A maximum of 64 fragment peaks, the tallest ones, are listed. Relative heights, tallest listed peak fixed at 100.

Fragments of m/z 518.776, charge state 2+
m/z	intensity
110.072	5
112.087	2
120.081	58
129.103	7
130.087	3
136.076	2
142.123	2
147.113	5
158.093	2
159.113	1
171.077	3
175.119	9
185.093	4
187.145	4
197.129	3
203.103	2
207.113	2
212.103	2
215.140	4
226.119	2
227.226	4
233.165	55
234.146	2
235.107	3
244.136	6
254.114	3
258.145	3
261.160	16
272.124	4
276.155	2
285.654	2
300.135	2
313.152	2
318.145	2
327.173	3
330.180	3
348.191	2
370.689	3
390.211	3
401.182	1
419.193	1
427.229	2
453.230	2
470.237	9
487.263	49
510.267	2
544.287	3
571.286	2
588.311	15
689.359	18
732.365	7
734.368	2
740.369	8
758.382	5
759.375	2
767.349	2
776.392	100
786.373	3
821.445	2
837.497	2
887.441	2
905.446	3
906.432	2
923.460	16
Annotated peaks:
  112.087 immonium R-NH3
  120.081 immonium F
  158.093 y1-NH3
  175.119 y1
  185.093 internal TT-H2O
  203.103 internal TT
  207.113 internal FS-CO
  212.103 internal PGG
  233.165 a2
  235.107 internal FS
  244.136 y5²⁺
  261.160 b2
  285.654 y6-H2O²⁺
  313.152 internal TPGG
  330.180 b3-H2O
  348.191 b3
  390.211 y4
  453.230 y9-H2O²⁺
  470.237 y5-NH3
  487.263 y5
  510.267 parent-NH3²⁺
  571.286 y6-NH3
  588.311 y6
  689.359 y7
  758.382 y8-H2O
  776.392 y8
  905.446 y9-H2O
  906.432 y9-NH3
  923.460 y9
Peptide: LFSTTPGGTR
Chance of being right: 0.99
Modified residues: none; Molecular formula: C45H73N13O15; Calculated monoisotopic mass: 1035.5349 Da; Bonds covered: 7 of 9; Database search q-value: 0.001; Specificity: one end was not made by the enzyme

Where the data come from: The sample under study is from Danio rerio. The peptides result from digestion with trypsin. Fragmentation was done with HCD.